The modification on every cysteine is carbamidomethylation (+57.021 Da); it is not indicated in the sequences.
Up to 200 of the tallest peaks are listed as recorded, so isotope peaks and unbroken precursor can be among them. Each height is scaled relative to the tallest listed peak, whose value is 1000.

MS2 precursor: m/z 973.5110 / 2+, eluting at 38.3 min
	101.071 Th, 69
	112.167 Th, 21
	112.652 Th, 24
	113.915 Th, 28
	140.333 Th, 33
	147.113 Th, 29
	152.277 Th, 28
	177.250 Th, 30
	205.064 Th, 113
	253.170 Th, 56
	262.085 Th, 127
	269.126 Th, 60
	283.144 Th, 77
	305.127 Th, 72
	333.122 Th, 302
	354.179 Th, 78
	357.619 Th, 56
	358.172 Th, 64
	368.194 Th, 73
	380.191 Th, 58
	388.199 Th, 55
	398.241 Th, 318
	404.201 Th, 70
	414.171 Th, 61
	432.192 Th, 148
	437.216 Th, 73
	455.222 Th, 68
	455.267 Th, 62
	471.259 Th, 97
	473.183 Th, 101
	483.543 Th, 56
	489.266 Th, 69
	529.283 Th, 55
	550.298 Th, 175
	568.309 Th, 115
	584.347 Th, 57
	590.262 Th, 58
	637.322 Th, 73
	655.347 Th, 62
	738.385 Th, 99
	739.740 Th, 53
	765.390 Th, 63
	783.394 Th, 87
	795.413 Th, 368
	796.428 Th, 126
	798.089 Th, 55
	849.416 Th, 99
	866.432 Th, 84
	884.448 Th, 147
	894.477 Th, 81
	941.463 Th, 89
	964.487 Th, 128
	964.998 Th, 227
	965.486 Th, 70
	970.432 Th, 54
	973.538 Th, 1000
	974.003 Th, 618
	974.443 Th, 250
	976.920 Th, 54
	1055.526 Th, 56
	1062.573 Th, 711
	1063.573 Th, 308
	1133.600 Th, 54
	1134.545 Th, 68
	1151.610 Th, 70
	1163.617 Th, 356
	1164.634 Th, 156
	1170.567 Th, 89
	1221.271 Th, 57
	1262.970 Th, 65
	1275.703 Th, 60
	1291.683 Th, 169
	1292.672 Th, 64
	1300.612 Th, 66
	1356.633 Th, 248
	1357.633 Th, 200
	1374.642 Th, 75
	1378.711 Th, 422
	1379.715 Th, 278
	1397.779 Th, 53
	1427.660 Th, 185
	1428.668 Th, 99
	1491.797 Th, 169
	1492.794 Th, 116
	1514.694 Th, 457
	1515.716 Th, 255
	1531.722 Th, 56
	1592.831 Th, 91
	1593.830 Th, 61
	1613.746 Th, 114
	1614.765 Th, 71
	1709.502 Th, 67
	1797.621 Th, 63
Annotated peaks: 147.11 -> y1 +K, 398.24 -> y4 +PPG, 455.27 -> y5 +G, 738.39 -> y7 +PW, 795.41 -> y8 +G, 894.48 -> y9 +V, 1062.57 -> y11 +PA, 1163.62 -> y12 +T, 1291.68 -> y13 +Q, 1378.71 -> y14 +S, 1491.80 -> y15 +L, 1592.83 -> y16 +T, 283.14 -> b3 +GPQ, 354.18 -> b4 +A, 455.22 -> b5 +T, 568.31 -> b6 +L, 655.35 -> b7 +S, 783.39 -> b8 +Q, 884.45 -> b9 +T, 1151.61 -> b12 +PAV, 437.22 -> b5-H2O, 550.30 -> b6-H2O, 637.32 -> b7-H2O, 765.39 -> b8-H2O, 866.43 -> b9-H2O, 1133.60 -> b12-H2O, 964.49 -> precursor-H2O++, 965.00 -> precursor-NH3++, 101.07 -> immonium Q, 1063.57 -> y11 iso1, 1379.72 -> y14 iso1, 1492.79 -> y15 iso1, 1593.83 -> y16 iso1
Proposed sequence: GPQATLSQTPAVGPWGPPGK (near certain)
Calculated mass: 1945.0058 Da
Mass error: +0.9 ppm
Cleavages seen: 13 of 19
Residues whose order the peaks leave open: G1-Q3, P10-A11, P14-W15, P17-G19

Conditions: Fragmented by HCD. Material: synthetic peptides.